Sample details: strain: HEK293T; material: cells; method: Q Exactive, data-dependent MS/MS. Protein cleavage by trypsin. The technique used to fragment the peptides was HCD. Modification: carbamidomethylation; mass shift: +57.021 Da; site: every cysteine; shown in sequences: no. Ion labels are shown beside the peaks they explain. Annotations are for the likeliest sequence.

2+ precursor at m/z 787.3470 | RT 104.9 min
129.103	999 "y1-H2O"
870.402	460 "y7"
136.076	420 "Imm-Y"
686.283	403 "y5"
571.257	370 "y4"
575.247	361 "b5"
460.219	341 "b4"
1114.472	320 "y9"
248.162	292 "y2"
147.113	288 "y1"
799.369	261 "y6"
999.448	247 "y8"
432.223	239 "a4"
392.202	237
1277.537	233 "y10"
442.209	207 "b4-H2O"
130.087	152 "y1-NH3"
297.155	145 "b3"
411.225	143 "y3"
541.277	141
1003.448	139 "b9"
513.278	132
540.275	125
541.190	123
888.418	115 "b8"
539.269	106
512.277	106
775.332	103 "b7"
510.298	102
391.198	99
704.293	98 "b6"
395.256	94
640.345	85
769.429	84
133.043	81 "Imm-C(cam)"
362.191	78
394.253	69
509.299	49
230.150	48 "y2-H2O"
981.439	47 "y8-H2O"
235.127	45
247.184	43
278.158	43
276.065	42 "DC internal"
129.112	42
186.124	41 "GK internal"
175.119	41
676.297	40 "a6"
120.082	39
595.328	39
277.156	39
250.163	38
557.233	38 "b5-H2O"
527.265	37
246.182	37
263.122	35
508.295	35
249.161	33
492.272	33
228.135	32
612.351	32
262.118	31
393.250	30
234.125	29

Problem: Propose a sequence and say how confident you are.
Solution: (pyro)-QGKYDEAIDCYTK
P(correct): 0.99
Lower-ranked matches: none